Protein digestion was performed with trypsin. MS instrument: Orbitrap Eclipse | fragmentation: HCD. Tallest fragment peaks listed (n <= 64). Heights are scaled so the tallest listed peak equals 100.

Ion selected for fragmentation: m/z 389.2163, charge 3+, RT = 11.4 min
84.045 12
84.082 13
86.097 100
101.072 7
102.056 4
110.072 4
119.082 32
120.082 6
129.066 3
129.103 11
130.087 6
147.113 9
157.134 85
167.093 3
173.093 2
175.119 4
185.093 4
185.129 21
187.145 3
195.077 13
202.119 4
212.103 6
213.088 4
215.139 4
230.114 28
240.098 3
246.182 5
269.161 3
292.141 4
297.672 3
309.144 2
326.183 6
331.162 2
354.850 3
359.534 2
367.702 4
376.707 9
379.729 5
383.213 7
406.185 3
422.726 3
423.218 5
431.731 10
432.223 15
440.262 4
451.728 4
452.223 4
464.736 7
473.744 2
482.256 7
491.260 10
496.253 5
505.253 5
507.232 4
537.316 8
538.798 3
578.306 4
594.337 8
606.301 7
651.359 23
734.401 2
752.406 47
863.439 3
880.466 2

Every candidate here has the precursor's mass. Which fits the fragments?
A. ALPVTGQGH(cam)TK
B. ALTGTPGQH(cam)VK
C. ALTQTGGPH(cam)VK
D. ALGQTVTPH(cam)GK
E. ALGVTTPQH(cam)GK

C
The matched b and y ions number 3 for A, 6 for B, 14 for C, 3 for D and 3 for E.

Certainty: 90%
Peak assignments:
147.11 → y(1)
246.18 → y(2)
440.26 → y(3)
537.32 → y(4)
269.16 → y(4)++
594.34 → y(5)
297.67 → y(5)++
651.36 → y(6)
326.18 → y(6)++
752.41 → y(7)
376.71 → y(7)++
880.47 → y(8)
491.26 → y(9)++
185.13 → b(2)
129.10 → y(1)-H2O
130.09 → y(1)-NH3
734.40 → y(7)-H2O
367.70 → y(7)-H2O++
863.44 → y(8)-NH3
431.73 → y(8)-H2O++
432.22 → y(8)-NH3++
482.26 → y(9)-H2O++
538.80 → y(10)-H2O++
451.73 → b(9)-H2O++
452.22 → b(9)-NH3++
157.13 → a(2)
383.21 → parent-H2O+++
187.15 → internal LT-CO
202.12 → internal TQ-CO
212.10 → internal GGP
215.14 → internal LT
230.11 → internal TQ
292.14 → internal PH(cam)
331.16 → internal TQT
406.19 → internal GGPH(cam)
84.05 → Imm-Q-NH3
84.08 → Imm-K-NH3
86.10 → Imm-L/I
101.07 → Imm-Q
110.07 → Imm-H